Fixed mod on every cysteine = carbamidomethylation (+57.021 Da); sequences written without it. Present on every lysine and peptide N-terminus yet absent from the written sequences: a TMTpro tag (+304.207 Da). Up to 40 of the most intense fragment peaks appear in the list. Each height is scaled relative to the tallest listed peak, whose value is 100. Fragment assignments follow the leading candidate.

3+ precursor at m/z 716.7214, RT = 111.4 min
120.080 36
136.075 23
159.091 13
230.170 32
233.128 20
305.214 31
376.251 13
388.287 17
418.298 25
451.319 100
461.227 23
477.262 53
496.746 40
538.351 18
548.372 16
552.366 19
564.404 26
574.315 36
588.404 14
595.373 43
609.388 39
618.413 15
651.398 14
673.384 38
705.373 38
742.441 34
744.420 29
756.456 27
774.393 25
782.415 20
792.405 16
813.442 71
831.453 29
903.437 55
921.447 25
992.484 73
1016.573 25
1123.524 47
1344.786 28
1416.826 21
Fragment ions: 120.080 imm. F, 305.214 intact tag, 451.319 y1, 477.262 b2, 538.351 y2, 595.373 y3, 705.373 b4, 742.441 y4, 774.393 b5-H2O, 792.405 b5, 903.437 b6-H2O, 921.447 b6, 992.484 b7, 1123.524 b8
Top hit: GDLDSEAMIAVFGSK
Chance of being right: 99%
Modifications: only the fixed ones
Error: -0.3 ppm
Share of listed intensity explained: 47%
Taxon: Mus musculus
Neutral mass: 2147.142 Da
Probably co-isolated: GDPVASVLSPYFGTK, charge 3, m/z 716.07; its peaks: 552.366 y2, 574.315 b3, 609.388 y3, 673.384 b4, 744.420 b5, 756.456 y4, 831.453 b6, 1016.573 y6

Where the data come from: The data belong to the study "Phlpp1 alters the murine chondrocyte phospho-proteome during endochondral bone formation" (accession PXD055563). Source species: Mus musculus. Recorded for this sample: material: chondrocytes; extract: total protein (unenriched); fraction: 05. The digestion used trypsin. Mass spectrometer used: Orbitrap Fusion Lumos.